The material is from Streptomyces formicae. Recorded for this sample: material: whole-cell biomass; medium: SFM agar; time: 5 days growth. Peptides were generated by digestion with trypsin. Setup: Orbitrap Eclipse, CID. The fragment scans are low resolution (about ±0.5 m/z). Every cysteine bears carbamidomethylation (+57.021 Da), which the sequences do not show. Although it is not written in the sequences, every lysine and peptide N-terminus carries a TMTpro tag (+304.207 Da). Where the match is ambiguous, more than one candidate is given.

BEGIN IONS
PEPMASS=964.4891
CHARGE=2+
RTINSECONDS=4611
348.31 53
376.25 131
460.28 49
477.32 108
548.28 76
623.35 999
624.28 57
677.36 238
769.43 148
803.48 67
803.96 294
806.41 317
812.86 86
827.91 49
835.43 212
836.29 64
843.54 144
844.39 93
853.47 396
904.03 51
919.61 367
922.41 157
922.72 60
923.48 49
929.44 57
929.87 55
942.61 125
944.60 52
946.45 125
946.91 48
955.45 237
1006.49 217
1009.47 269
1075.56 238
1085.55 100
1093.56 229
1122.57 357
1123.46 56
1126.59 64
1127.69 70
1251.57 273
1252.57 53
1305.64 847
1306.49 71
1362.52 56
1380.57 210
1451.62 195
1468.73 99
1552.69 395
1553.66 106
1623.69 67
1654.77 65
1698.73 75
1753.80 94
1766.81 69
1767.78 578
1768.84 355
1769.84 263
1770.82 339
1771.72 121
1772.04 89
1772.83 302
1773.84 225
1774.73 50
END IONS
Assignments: [(460.28, "y3 +WVR"), (623.35, "y4 +Y"), (835.43, "y6 +PD"), (922.41, "y7 +S"), (1009.47, "y8 +S"), (1122.57, "y9 +L"), (1251.57, "y10 +E"), (1380.57, "y11 +E"), (1451.62, "y12 +A"), (1552.69, "y13 +T"), (376.25, "b1 +A"), (477.32, "b2 +T"), (548.28, "b3 +A"), (677.36, "b4 +E"), (806.41, "b5 +E"), (919.61, "b6 +L"), (1006.49, "b7 +S"), (1093.56, "b8 +S"), (1305.64, "b10 +PD"), (1468.73, "b11 +Y"), (1654.77, "b12 +W"), (1753.80, "b13 +V"), (1362.52, "y11-18"), (1075.56, "b8-18"), (348.31, "a1"), (955.45, "precursor-18^2"), (624.28, "y4 iso1"), (836.29, "y6 iso1"), (1123.46, "y9 iso1"), (1252.57, "y10 iso1"), (1306.49, "b10 iso1"), (1553.66, "y13 iso1")]
Rank 1: ATAEELSSPDYWVR
Estimated probability: 99%
PTMs: only the fixed ones | Chemical formula: C80[13C]7H131N19[15N]2O28 | Explained intensity: 60% | Protein match: Malonyl CoA-acyl carrier protein transacylase (KY5_7337, A0A291QLM9) | Position in protein: 798-811 | Organism: Streptomyces formicae | Measured neutral mass: 1926.964 Da